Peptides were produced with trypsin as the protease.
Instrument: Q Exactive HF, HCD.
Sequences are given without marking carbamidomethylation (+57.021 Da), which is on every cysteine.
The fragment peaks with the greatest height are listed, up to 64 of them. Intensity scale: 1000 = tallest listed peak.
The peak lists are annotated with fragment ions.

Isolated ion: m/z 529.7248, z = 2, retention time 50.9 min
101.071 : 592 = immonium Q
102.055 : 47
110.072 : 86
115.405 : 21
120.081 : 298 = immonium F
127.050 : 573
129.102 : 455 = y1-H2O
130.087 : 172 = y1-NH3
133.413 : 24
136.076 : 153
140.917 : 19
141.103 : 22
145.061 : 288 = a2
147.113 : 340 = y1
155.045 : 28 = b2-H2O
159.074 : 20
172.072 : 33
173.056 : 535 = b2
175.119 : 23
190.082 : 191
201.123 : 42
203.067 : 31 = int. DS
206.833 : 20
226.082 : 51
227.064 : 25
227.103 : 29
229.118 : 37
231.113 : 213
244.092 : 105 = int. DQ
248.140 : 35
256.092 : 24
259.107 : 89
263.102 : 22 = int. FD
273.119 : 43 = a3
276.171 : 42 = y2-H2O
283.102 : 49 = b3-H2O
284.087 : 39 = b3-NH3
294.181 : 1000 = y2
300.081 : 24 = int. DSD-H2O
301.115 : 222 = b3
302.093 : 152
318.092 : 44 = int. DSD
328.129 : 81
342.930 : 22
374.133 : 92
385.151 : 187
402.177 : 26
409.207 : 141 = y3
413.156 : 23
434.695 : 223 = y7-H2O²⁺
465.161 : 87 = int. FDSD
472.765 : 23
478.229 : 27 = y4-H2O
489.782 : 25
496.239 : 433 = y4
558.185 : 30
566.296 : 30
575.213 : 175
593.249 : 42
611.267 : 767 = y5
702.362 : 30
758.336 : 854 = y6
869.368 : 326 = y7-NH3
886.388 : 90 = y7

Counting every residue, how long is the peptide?
9 residues in total.

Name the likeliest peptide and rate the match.
GDQFDSDFK
How sure: 99%

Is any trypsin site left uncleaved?
No missed cleavages.